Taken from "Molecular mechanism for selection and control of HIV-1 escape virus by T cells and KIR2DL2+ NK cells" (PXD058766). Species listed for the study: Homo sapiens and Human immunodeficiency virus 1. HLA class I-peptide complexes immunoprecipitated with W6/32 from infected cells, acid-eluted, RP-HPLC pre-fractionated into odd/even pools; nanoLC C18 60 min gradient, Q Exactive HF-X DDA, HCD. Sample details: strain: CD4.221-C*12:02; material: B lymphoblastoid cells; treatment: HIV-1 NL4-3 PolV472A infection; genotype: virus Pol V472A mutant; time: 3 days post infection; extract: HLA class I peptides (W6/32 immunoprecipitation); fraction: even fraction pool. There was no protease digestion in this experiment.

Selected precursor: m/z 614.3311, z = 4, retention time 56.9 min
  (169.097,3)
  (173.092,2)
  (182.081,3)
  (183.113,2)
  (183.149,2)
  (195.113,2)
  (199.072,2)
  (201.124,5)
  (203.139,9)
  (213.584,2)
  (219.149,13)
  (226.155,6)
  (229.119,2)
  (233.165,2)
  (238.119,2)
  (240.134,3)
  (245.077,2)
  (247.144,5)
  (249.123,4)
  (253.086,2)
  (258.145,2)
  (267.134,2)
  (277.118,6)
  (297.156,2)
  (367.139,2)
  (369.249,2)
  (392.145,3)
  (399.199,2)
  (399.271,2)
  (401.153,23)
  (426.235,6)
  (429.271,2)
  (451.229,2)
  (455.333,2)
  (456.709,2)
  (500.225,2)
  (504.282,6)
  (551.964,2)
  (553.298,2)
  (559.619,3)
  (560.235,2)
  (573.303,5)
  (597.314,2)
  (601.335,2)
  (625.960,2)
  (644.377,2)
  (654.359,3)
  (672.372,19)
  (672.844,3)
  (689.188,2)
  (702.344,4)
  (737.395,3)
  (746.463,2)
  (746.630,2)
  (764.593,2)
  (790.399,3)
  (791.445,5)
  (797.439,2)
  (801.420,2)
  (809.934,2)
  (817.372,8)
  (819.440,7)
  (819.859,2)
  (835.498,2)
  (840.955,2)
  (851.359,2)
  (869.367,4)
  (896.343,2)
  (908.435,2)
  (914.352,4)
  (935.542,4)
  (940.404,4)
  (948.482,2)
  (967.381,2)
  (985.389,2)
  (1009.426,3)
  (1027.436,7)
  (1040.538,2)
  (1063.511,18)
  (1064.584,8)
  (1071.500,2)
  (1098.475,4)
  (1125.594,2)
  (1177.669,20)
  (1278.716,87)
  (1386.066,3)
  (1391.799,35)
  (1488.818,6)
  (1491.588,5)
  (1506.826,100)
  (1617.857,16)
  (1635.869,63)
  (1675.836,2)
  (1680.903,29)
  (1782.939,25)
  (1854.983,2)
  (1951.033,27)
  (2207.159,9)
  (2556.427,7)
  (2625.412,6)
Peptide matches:
1. FVKEPAFEDITLESERKRIF [secure, 99%]
Molecular formula: C113H176N28O33; Monoisotopic mass: 2453.2955 Da; Precursor mass error: -0.1 ppm; Intensity explained: 68%; Bond coverage: 12 of 19; Protein match: Pre-mRNA-processing factor 40 homolog A (PRPF40A, O75400); Location: 774-793; Protein's organism: Homo sapiens; Measured neutral mass: 2453.295 Da
What each peak is: 169.097 internal-PA; 201.124 internal-DI-CO; 219.149 a2; 229.119 internal-DI; 240.134 internal-KE-H2O; 245.077 internal-ED; 247.144 b2; 249.123 internal-FE-CO; 258.145 internal-KE; 277.118 internal-FE; 392.145 internal-FED; 426.235 internal-KEPA; 504.282 b4; 560.235 internal-PAFED; 601.335 b5; 644.377 a6; 654.359 b6-H2O; 672.372 b6; 791.445 a7; 819.440 b7; 935.542 y7; 948.482 b8; 1040.538 y17²⁺; 1063.511 b9; 1064.584 y8; 1177.669 y9; 1278.716 y10; 1391.799 y11; 1488.818 y12-H2O; 1506.826 y12; 1617.857 y13-H2O; 1635.869 y13; 1782.939 y14; 1951.033 y16